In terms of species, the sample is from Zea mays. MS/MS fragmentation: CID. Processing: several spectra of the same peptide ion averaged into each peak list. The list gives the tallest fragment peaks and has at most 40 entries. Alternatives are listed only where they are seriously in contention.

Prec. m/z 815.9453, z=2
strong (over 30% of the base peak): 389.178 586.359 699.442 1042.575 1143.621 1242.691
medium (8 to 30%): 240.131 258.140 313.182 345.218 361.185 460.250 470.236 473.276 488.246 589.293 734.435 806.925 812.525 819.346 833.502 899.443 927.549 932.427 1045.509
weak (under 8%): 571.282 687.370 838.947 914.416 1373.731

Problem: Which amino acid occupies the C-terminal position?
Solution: R, that is, arginine.

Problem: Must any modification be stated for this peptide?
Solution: Modifications to report: none.

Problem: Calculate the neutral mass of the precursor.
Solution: 1629.876 Da = 2 × (m/z − 1.00728).

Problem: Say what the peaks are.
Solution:
  1143.621 y10
  586.359 y5
  1042.575 y9
  1242.691 y11
  699.442 y6
  389.178 b4
  473.276 y4
  488.246 b5
  927.549 y8
  812.525 y7
  258.140 b3
  345.218 y3
  240.131 b3-H2O
  460.250 a5
  806.925 parent-H2O^2+
  361.185 a4
  470.236 b5-H2O
  589.293 b6
  932.427 b9
  1045.509 b10
  819.346 b8
  687.370 y12^2+
  571.282 b6-H2O
  914.416 b9-H2O
  1373.731 y12

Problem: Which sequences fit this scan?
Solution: GSLMVTDDLLLQGLR
Est. probability: 99%

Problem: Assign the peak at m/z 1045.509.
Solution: The identity of the m/z 1045.509 peak is b10: the first 10 residues (GSLMVTDDLL), charge 1+.

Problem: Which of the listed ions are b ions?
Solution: b3, b4, b5, b6, b8, b9 and b10.

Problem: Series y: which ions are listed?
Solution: y3, y4, y5, y6, y7, y8, y9, y10, y11 and y12.